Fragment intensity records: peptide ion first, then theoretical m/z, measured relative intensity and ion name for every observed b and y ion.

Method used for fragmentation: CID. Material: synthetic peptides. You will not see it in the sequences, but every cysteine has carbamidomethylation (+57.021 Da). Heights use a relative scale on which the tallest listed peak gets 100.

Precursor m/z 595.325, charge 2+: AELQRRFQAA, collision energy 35
201.087  5 (b(2)+)
314.171  2 (b(3)+)
374.714  1 (y(6)++)
377.720  7 (b(6)++)
436.219  2 (y(4)+)
438.744  2 (y(7)++)
442.230  4 (b(4)+)
451.254  10 (b(7)++)
495.286  100 (y(8)++)
515.283  11 (b(8)++)
550.802  11 (b(9)++)
559.807  62 (y(9)++)
598.331  1 (b(5)+)
754.432  2 (b(6)+)
901.500  1 (b(7)+)
1029.559  1 (b(8)+)

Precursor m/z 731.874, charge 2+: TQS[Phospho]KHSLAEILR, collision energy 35
230.114  5 (b(2)+)
288.203  4 (y(2)+)
357.729  6 (y(6)++)
375.153  3 (b(6)++)
397.112  4 (b(3)+)
401.287  13 (y(3)+)
431.695  4 (b(7)++)
467.213  3 (b(8)++)
469.775  13 (y(8)++)
525.207  24 (b(4)+)
530.330  11 (y(4)+)
531.734  4 (b(9)++)
533.822  16 (y(9)++)
588.276  3 (b(10)++)
601.367  18 (y(5)+)
617.321  23 (y(10)++)
662.266  13 (b(5)+)
681.350  8 (y(11)++)
714.451  100 (y(6)+)
749.298  2 (b(6)+)
801.483  31 (y(7)+)
862.382  6 (b(7)+)
933.419  4 (b(8)+)
938.542  59 (y(8)+)
1062.462  5 (b(9)+)
1066.637  20 (y(9)+)
1175.546  2 (b(10)+)
1233.635  2 (y(10)+)
1288.630  5 (b(11)+)

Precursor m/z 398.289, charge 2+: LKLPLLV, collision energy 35
118.086  12 (y(1)+)
226.665  1 (b(4)++)
231.170  18 (y(2)+)
242.186  50 (b(2)+)
283.207  1 (b(5)++)
339.749  60 (b(6)++)
341.747  1 (y(6)++)
344.254  3 (y(3)+)
355.270  10 (b(3)+)
441.307  16 (y(4)+)
452.323  2 (b(4)+)
554.391  79 (y(5)+)
565.407  27 (b(5)+)
678.491  100 (b(6)+)
682.486  6 (y(6)+)

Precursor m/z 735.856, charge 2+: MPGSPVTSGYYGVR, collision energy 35
286.122  3 (b(3)+)
331.209  2 (y(3)+)
373.154  16 (b(4)+)
494.272  5 (y(4)+)
549.783  14 (y(10)++)
569.275  5 (b(6)+)
593.299  3 (y(11)++)
621.809  2 (y(12)++)
657.336  3 (y(5)+)
670.323  41 (b(7)+)
714.357  13 (y(6)+)
801.389  17 (y(7)+)
902.437  30 (y(8)+)
977.440  2 (b(10)+)
1001.505  7 (y(9)+)
1098.558  100 (y(10)+)
1140.503  2 (b(11)+)
1185.590  3 (y(11)+)
1242.611  15 (y(12)+)
1296.593  2 (b(13)+)
1339.664  3 (y(13)+)

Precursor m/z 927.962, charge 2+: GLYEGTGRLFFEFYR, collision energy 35
334.176  2 (b(3)+)
338.182  6 (y(2)+)
417.709  1 (b(8)++)
463.219  2 (b(4)+)
474.251  2 (b(9)++)
485.251  64 (y(3)+)
511.261  1 (y(7)++)
520.240  3 (b(5)+)
547.785  4 (b(10)++)
589.311  3 (y(8)++)
614.293  13 (y(4)+)
617.822  10 (y(9)++)
621.288  1 (b(6)+)
668.346  10 (y(10)++)
678.309  4 (b(7)+)
696.857  100 (y(11)++)
759.375  2 (b(13)++)
761.362  34 (y(5)+)
834.410  39 (b(8)+)
840.906  4 (b(14)++)
842.910  13 (y(13)++)
899.452  14 (y(14)++)
908.430  44 (y(6)+)
947.495  8 (b(9)+)
1021.514  43 (y(7)+)
1094.563  15 (b(10)+)
1177.615  3 (y(8)+)
1234.637  2 (y(9)+)
1241.631  17 (b(11)+)
1335.684  2 (y(10)+)
1370.674  72 (b(12)+)
1392.706  2 (y(11)+)
1517.742  16 (b(13)+)
1680.806  25 (b(14)+)

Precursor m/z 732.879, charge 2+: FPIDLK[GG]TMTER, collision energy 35
245.128  8 (b(2)+)
304.162  7 (y(2)+)
358.213  16 (b(3)+)
405.209  14 (y(3)+)
414.734  5 (b(6)++)
440.221  4 (y(6)++)
465.258  4 (b(7)++)
473.239  32 (b(4)+)
496.763  3 (y(7)++)
530.778  3 (b(8)++)
536.250  19 (y(4)+)
554.277  13 (y(8)++)
581.302  5 (b(9)++)
586.324  17 (b(5)+)
610.819  12 (y(9)++)
637.297  84 (y(5)+)
659.345  100 (y(10)++)
828.461  23 (b(6)+)
879.435  49 (y(6)+)
929.509  10 (b(7)+)
992.519  37 (y(7)+)
1060.550  11 (b(8)+)
1107.546  73 (y(8)+)
1161.597  7 (b(9)+)
1220.630  27 (y(9)+)
1290.640  8 (b(10)+)
1317.683  6 (y(10)+)

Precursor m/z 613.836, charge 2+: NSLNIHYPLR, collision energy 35
175.119  4 (y(1)+)
202.082  4 (b(2)+)
288.203  6 (y(2)+)
315.166  14 (b(3)+)
343.193  8 (y(5)++)
385.256  73 (y(3)+)
399.735  4 (y(6)++)
429.209  18 (b(4)+)
456.756  12 (y(7)++)
470.238  8 (b(8)++)
513.298  35 (y(8)++)
526.780  8 (b(9)++)
542.293  24 (b(5)+)
548.319  92 (y(4)+)
556.814  20 (y(9)++)
679.352  39 (b(6)+)
685.378  100 (y(5)+)
798.462  35 (y(6)+)
842.416  53 (b(7)+)
912.505  55 (y(7)+)
1025.589  8 (y(8)+)
1052.552  10 (b(9)+)